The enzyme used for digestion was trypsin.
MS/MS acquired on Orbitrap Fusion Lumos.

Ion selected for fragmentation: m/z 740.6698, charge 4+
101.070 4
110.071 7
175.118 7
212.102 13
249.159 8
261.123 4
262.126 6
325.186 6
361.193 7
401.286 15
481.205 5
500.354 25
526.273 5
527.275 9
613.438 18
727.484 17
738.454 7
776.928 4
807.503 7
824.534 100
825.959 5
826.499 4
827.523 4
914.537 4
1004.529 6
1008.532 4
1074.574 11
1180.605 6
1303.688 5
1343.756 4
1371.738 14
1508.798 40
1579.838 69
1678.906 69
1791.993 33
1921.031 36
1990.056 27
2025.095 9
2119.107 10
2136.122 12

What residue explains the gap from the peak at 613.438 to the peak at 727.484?
Observed 114.046, residue mass 114.043, matched to asparagine (N).

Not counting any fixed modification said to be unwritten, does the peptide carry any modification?
The answer is yes: carbamidomethylation on C9.

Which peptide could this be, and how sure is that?
#1 YILRPLASC[Carbamidomethyl]PSLHAVIESQPNIVIIR - 99%

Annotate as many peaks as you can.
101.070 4 Q immonium
110.071 7 H immonium
175.118 7 y1
212.102 13 internal PN
249.159 8 a2
261.123 4 none
262.126 6 none
325.186 6 internal PNI
361.193 7 none
401.286 15 y3
481.205 5 none
500.354 25 y4
526.273 5 none
527.275 9 none
613.438 18 y5
727.484 17 y6
738.454 7 none
776.928 4 none
807.503 7 y7-NH3
824.534 100 y7
825.959 5 none
826.499 4 none
827.523 4 none
914.537 4 b8
1004.529 6 b18++
1008.532 4 none
1074.574 11 b9
1180.605 6 none
1303.688 5 none
1343.756 4 a12
1371.738 14 b12
1508.798 40 b13
1579.838 69 b14
1678.906 69 b15
1791.993 33 b16
1921.031 36 b17
1990.056 27 b18-H2O
2025.095 9 none
2119.107 10 b19-NH3
2136.122 12 b19

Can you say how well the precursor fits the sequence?
Compared with the calculated m/z (740.6692), the error amounts to +0.8 ppm.